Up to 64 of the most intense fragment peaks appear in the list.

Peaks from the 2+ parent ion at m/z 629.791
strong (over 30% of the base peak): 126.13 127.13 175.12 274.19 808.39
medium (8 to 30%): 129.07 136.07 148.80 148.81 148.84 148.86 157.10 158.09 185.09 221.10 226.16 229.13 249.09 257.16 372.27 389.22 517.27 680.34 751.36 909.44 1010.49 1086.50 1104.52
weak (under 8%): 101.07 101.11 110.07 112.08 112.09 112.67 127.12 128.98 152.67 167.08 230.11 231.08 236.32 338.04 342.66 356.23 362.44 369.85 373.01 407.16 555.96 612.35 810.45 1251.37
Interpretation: M(+15.99)TTTGAYQDVR (firm, 99%)
Mods: oxidation on M1 | Formula: C51H83N15O20S | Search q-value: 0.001 | Source protein: S9 family peptidase (KCV87_13145, A0AA45R6I9) | Location: 359-369
Assigned peaks: 101.07 = imm(Q), 112.09 = imm(R-NH3), 129.07 = int(GA), 136.07 = imm(Y), 158.09 = y1-NH3, 175.12 = y1, 185.09 = b2-CH4SO, 221.10 = a2, 230.11 = int(TGA), 231.08 = b2-H2O, 249.09 = b2, 257.16 = y2-NH3, 274.19 = y2, 389.22 = y3, 407.16 = int(YQD), 517.27 = y4, 680.34 = y5, 751.36 = y6, 808.39 = y7, 909.44 = y8, 1010.49 = y9

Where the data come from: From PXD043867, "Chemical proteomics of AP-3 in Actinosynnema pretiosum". Sample species: Actinosynnema pretiosum. The study asks which proteins of the ansamitocin P-3 (AP-3) producer Actinosynnema pretiosum bind its own product. Cell lysates were photo-crosslinked with an AP-3-derived diazirine-alkyne probe (QG-YNE) or a control probe lacking AP-3 (dead-YNE), enriched on streptavidin, and compared by TMT 2-plex in three assays with different UV exposure times. Mycelial lysate incubated with probe, UV 365 nm crosslinking, click to biotin-azide, streptavidin enrichment, on-bead trypsin digestion, TMT 126 (dead-YNE) / 127 (QG-YNE) labelling; nanoLC PepMap C18, Orbitrap Fusion Lumos. Sample details: strain: ATCC 31280; material: mycelium cell lysate; genotype: wild type; extract: photoaffinity probe pull-down, streptavidin enrichment; tmt mix: dead-YNE control probe (126) and QG-YNE AP-3 probe (127). Digestion: trypsin. For these measurements the instrument was Orbitrap Fusion Lumos and fragmentation was done by HCD.